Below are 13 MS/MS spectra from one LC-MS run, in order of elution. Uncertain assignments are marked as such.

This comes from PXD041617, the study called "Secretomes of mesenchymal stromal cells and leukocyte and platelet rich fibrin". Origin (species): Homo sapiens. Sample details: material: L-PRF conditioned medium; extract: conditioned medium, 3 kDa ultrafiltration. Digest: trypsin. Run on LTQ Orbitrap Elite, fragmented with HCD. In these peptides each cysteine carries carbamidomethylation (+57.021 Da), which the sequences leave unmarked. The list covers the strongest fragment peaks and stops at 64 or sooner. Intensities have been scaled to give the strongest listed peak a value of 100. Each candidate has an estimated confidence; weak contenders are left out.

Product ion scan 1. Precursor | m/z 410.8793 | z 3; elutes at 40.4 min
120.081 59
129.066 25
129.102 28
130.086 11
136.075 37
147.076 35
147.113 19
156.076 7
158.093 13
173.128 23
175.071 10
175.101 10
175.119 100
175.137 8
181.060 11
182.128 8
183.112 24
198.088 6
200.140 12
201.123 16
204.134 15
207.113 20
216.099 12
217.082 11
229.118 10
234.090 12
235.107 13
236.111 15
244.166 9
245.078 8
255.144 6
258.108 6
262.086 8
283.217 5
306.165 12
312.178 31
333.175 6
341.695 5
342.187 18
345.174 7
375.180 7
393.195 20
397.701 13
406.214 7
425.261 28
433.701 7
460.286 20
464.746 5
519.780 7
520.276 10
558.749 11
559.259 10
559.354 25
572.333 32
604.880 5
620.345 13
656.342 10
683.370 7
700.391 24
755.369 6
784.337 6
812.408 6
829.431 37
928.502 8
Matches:
  SSQVEQFLHR 0.99
Organism: Homo sapiens
Observed mass: 1229.616 Da
Peaks accounted for:
175.119 y1
120.081 immonium F
829.431 y6
147.076 a2
572.333 y4
312.178 y2
425.261 y3
700.391 y5
342.187 y5-NH3++
201.123 int. VE-CO
158.093 y1-NH3
216.099 int. SQ
520.276 y8-NH3++
229.118 int. VE
175.071 b2
928.502 y7
519.780 y8-H2O++
683.370 y5-NH3
406.214 y6-H2O++
812.408 y6-NH3
198.088 int. SQ-H2O
258.108 int. EQ

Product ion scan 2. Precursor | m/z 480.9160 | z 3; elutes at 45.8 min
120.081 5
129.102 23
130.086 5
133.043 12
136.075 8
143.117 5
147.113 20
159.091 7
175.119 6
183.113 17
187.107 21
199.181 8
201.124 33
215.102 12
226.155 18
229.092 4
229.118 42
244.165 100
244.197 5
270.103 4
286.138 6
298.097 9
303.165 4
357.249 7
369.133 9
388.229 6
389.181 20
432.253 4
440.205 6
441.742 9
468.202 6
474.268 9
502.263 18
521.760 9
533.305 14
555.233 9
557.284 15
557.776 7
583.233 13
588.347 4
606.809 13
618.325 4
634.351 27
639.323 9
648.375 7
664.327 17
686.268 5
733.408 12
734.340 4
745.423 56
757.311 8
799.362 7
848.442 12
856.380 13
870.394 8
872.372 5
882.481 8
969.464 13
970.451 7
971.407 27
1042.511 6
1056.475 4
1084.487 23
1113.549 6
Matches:
  IDVACHPGYALPK 0.99
Organism: Homo sapiens
Observed mass: 1439.726 Da
Peaks accounted for:
244.165 y2
745.423 y7
229.118 b2
201.124 a2
129.102 y1-H2O
1084.487 b10
187.107 int. DV-CO
389.181 int. PGYA
147.113 y1
226.155 y2-H2O
502.263 int. PGYAL
664.327 y12++
557.284 y10++
606.809 y11++
215.102 int. DV
133.043 immonium C(cam)
298.097 int. CH
369.133 int. ACH
521.760 y9++
441.742 y8++
882.481 y8
136.075 immonium Y
648.375 y6
357.249 y3
1113.549 y10
468.202 int. VACH
286.138 int. DVA
1042.511 y9
130.086 y1-NH3
270.103 int. CH-CO

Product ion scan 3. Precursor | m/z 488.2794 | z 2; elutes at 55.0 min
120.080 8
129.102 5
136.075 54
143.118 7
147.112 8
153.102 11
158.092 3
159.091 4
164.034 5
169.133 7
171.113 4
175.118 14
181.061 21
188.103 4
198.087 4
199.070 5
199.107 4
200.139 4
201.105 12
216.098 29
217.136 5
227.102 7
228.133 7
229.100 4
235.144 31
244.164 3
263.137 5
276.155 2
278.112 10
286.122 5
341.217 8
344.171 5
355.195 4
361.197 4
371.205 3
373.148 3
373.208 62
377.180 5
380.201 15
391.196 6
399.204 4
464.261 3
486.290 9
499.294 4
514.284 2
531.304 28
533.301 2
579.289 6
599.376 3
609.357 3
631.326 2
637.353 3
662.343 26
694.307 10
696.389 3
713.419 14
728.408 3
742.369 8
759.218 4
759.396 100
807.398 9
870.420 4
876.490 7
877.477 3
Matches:
  VYNLLPEK 0.99
Organism: Homo sapiens
Observed mass: 974.544 Da
Peaks accounted for:
373.208 y3
136.075 immonium Y
235.144 a2
713.419 y6
486.290 y4
147.112 y1
341.217 int. NLL
876.490 y7
391.196 int. YNL
377.180 b3
129.102 y1-H2O
263.137 b2
355.195 y3-H2O
599.376 y5
696.389 y6-NH3
276.155 y2

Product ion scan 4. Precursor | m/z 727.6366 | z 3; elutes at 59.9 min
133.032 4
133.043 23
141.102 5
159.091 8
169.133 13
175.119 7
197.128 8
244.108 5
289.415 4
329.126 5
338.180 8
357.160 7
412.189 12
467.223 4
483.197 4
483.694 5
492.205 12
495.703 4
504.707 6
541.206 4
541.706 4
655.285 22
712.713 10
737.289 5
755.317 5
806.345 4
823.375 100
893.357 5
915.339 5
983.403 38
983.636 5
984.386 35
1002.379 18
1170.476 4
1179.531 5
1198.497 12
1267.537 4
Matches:
  GWTDHSACSPVCPAGMEYR 0.99
Organism: Homo sapiens
Observed mass: 2179.888 Da
Peaks accounted for:
823.375 y7
983.403 y8
133.043 immonium C(cam)
655.285 y5
1002.379 b9
169.133 int. PV-CO
492.205 y8++
1198.497 b11
412.189 y7++
197.128 int. PV
159.091 immonium W
338.180 y2
175.119 y1
357.160 int. PVC
329.126 int. CPA
1179.531 y10
483.694 y8-NH3++
915.339 b8
737.289 b7-H2O
244.108 b2
755.317 b7
483.197 y8-H2O++
467.223 y3
541.706 b10-H2O++ M+1
806.345 y7-NH3
541.206 b10-H2O++

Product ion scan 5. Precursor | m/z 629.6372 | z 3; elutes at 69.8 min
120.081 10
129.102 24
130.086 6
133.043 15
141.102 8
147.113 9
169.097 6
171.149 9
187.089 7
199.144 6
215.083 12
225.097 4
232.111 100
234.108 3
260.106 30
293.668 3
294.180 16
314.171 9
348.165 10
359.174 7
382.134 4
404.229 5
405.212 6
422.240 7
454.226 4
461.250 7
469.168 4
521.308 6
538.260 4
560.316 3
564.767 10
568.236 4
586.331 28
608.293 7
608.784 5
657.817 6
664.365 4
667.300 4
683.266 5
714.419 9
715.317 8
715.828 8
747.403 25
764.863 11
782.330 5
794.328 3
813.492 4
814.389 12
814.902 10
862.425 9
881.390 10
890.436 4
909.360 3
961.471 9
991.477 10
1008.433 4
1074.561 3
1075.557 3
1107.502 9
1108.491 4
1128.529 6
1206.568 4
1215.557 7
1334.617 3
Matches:
  CVVVDVSHEDPEVQFK 0.99
Organism: Homo sapiens
Observed mass: 1885.890 Da
Peaks accounted for:
232.111 a2
260.106 b2
747.403 y6
129.102 y1-H2O
294.180 y2
133.043 a1
814.389 y14++
764.863 y13++
120.081 immonium F
991.477 y8
564.767 y9++
147.113 y1
171.149 int. VV-CO
314.171 int. VVD
862.425 y7
359.174 b3
422.240 y3
1215.557 y10
608.293 y10++
521.308 y4
405.212 y3-NH3
1128.529 y9
657.817 y11++
130.086 y1-NH3
199.144 int. VV
404.229 y3-H2O
469.168 int. SHED
382.134 int. HED
225.097 int. SH
454.226 int. PEVQ

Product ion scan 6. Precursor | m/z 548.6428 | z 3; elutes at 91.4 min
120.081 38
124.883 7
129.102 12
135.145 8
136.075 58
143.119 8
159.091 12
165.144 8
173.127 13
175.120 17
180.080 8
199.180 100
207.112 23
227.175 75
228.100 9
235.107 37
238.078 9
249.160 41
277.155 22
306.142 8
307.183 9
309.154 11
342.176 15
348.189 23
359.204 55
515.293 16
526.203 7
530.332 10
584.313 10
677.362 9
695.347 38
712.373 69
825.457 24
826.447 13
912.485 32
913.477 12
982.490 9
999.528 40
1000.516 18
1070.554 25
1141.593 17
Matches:
  LLIYAASSLQS[-18.0106]GVPSR 0.90
Observed mass: 1642.907 Da
Peaks accounted for:
199.180 a2
227.175 b2
712.373 y7
136.075 immonium Y
359.204 y3
249.160 int. IY-CO
999.528 y10
695.347 y7-NH3
235.107 int. YA
912.485 y9
1070.554 y11
825.457 y8
348.189 int. IYA
207.112 int. YA-CO
277.155 int. IY
1141.593 y12
175.120 y1
515.293 y5
342.176 y3-NH3
584.313 y6
982.490 y10-NH3
306.142 int. YAA

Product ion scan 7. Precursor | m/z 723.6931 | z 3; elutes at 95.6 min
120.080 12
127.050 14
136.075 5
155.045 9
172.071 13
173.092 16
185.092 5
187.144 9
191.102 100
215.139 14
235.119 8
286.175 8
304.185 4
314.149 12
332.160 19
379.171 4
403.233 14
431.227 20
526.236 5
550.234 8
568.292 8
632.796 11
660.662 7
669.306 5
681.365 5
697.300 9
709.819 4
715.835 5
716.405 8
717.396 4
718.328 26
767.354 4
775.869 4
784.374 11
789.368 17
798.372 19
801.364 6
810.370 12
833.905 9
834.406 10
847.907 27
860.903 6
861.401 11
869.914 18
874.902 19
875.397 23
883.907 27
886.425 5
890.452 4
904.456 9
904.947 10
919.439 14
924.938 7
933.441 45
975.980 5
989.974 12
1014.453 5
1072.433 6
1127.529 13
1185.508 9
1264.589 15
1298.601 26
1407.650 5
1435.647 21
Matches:
  GNPGSHFCGGTLIHPSFVLTA 0.99
Organism: Homo sapiens
Observed mass: 2168.057 Da
Peaks accounted for:
191.102 y2
933.441 b18++
883.907 b17++
718.328 b14++
1298.601 b13
875.397 b17-NH3++
1435.647 b14
431.227 int. PSFV
874.902 b17-H2O++
332.160 int. PSF
173.092 y2-H2O
215.139 int. TL
172.071 b2
989.974 b19++
120.080 immonium F
810.370 b16++
314.149 int. PSF-H2O
1185.508 b12
155.045 b2-NH3
187.144 int. TL-CO
697.300 b7
550.234 b6
716.405 y7-H2O
235.119 int. HP
286.175 y3-H2O
924.938 b18-NH3++
801.364 b16-H2O++
1072.433 b11
669.306 a7
526.236 int. PGSHF
185.092 int. PS
1407.650 a14
304.185 y3
379.171 int. PGSH
709.819 b14-NH3++

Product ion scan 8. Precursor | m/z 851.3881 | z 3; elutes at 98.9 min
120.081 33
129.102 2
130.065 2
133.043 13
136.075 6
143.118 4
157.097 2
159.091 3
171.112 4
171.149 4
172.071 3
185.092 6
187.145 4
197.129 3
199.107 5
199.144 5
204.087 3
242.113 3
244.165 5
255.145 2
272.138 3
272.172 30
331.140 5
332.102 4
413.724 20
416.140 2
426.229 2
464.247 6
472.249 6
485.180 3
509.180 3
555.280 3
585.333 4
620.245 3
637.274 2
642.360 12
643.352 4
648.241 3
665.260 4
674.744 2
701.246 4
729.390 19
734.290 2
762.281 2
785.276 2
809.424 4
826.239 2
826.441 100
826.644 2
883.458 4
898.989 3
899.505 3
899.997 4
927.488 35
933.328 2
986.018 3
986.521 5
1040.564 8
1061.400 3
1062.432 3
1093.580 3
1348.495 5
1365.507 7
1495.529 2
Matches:
  GLCGNYNGNQGDDFLTPSGLAEPR 0.99
Organism: Homo sapiens
Observed mass: 2551.142 Da
Peaks accounted for:
826.441 y8
927.488 y9
120.081 immonium F
272.172 y2
413.724 y8++
729.390 y7
133.043 immonium C(cam)
642.360 y6
1040.564 y10
1365.507 b13
136.075 immonium Y
472.249 y4
464.247 y9++
185.092 int. PS
199.107 int. TP
331.140 b3
1348.495 b13-NH3
171.112 b2
665.260 b6
809.424 y8-NH3
585.333 y5
332.102 int. CGN
143.118 a2
485.180 b5-NH3
242.113 int. PSG
1061.400 b10-NH3
648.241 b6-NH3
172.071 int. GN
762.281 b7-NH3
416.140 int. QGDD
157.097 int. PS-CO
255.145 y2-NH3
637.274 a6
1495.529 b14-NH3

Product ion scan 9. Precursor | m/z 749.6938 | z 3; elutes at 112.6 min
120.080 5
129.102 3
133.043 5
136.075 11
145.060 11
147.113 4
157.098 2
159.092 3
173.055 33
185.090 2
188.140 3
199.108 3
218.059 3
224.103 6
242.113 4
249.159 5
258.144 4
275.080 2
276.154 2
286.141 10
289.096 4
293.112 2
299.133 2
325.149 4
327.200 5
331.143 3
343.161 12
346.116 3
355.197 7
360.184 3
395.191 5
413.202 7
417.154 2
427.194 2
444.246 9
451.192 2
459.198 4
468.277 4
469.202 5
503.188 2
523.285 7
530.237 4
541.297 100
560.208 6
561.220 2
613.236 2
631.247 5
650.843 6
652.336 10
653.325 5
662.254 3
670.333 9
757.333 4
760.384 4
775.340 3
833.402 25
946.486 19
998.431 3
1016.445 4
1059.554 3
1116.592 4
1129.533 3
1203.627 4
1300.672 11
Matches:
  [+43.0058]-ELGCGAASGTPSGILYEPPAEK 0.90
Organism: Homo sapiens
Observed mass: 2246.060 Da
Peaks accounted for:
541.297 y5
173.055 b1
833.402 y7
946.486 y8
343.161 b3
1300.672 y12
136.075 immonium Y
145.060 a1
286.141 b2
652.336 y6-H2O
444.246 y4
670.333 y6
355.197 int. PSGI
523.285 y5-H2O
650.843 y12++
224.103 int. PSG-H2O
560.208 b5
395.191 int. EPPA
631.247 b6
133.043 immonium C(cam)
653.325 y6-NH3
1116.592 y10
242.113 int. PSG
258.144 a2
325.149 b3-H2O
289.096 int. CGA
468.277 int. PSGIL
1203.627 y11
147.113 y1
331.143 int. LGC
218.059 int. GC
129.102 y1-H2O
346.116 int. GCGA
199.108 int. TP
1059.554 y9
275.080 int. GCG
276.154 y2
185.090 int. PS
293.112 int. YE
613.236 b6-H2O
503.188 b4
157.098 int. PS-CO

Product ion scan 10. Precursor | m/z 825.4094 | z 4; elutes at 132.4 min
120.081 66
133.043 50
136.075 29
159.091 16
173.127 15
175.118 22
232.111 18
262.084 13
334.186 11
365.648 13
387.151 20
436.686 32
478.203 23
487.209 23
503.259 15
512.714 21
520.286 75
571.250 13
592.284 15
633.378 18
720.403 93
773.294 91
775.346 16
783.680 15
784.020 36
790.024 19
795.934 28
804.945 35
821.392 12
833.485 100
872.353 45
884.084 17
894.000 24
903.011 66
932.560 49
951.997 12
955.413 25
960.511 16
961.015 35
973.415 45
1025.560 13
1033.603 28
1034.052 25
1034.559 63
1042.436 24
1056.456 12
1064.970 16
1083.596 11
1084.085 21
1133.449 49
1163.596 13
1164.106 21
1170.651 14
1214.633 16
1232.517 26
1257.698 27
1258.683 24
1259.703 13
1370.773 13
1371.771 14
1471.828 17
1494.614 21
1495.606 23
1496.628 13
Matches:
  [+43.0058]-SCRPNDVTCVFDPVHTISHTVISLPTFR 0.55
Observed mass: 3297.608 Da
Peaks accounted for:
833.485 y7
720.403 y6
773.294 b6
520.286 y4
903.011 y16++
120.081 immonium F
133.043 immonium C(cam)
932.560 y8
1133.449 b9
973.415 b8
872.353 b7
961.015 y17++ M+1
804.945 y14++
436.686 b7++
795.934 y14-H2O++
1033.603 y9
1257.698 y11
1232.517 b10
955.413 b8-H2O
1034.052 y18++
894.000 y16-H2O++
478.203 b8-H2O++
1495.606 b12 M+1
487.209 b8++
175.118 y1
1494.614 b12
1164.106 y20++ M+1
387.151 b6++
633.378 y5
1471.828 y13
1064.970 b18++
960.511 y17++
503.259 y4-NH3
1371.771 y12 M+1
1170.651 y10
1025.560 y18-NH3++
1370.773 y12
1163.596 y20++
262.084 int. TC
1056.456 b18-NH3++
951.997 y17-NH3++
334.186 int. PVH
1083.596 y19++

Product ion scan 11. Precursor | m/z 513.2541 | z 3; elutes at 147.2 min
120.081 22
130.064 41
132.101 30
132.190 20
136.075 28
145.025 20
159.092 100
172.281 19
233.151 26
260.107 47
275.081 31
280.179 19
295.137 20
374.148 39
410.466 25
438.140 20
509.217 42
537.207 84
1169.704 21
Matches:
  VCNYVNWIQQTI 0.90
Organism: Sus scrofa
Observed mass: 1536.740 Da
Peaks accounted for:
159.092 immonium W
537.207 b4
260.107 b2
509.217 a4
374.148 b3
275.081 int. CN
132.101 y1
136.075 immonium Y
233.151 y2
438.140 int. CNY

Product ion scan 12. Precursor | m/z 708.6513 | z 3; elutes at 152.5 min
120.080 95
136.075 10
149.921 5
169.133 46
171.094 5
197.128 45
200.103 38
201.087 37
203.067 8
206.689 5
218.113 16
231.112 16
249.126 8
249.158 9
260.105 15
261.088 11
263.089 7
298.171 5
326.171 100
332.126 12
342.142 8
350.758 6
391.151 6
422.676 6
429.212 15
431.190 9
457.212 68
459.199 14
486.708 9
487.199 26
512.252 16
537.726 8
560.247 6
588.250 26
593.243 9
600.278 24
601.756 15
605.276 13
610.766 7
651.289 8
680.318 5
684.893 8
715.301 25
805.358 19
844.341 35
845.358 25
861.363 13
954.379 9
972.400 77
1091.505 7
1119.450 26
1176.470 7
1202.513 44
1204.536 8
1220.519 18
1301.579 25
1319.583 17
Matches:
  DSFHLDEQFTVPVEMMQA 0.99
Organism: Homo sapiens
Observed mass: 2122.932 Da
Peaks accounted for:
326.171 int. PVE
120.080 immonium F
972.400 b8
457.212 int. PVEM
169.133 int. VP-CO
197.128 int. VP
1202.513 b10-H2O
200.103 y2-H2O
201.087 y2-NH3
844.341 b7
588.250 int. PVEMM
487.199 b4
1301.579 b11-H2O
715.301 b6
600.278 b5
805.358 y7
1220.519 b10
1319.583 b11
218.113 y2
260.105 int. MQ
601.756 b10-H2O++
459.199 a4
332.126 b3-H2O
261.088 int. EM
954.379 b8-H2O
486.708 b8++
651.289 b11-H2O++
203.067 b2
610.766 b10++
263.089 int. MM
422.676 b7++
560.247 b9++

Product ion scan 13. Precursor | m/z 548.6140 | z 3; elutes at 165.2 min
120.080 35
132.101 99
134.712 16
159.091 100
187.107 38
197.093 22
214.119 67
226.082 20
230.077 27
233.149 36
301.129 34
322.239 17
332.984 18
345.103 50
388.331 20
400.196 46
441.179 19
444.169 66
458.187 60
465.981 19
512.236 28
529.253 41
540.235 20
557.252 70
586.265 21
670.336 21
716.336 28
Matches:
  VNDDIIVNWVNETL 0.90
Organism: Homo sapiens
Observed mass: 1642.820 Da
Peaks accounted for:
159.091 immonium W
132.101 y1
557.252 b5
214.119 b2
444.169 b4
458.187 int. NDDI
345.103 int. NDD
400.196 int. VNW
233.149 y2
301.129 int. NW
230.077 int. ND
197.093 b2-NH3
670.336 b6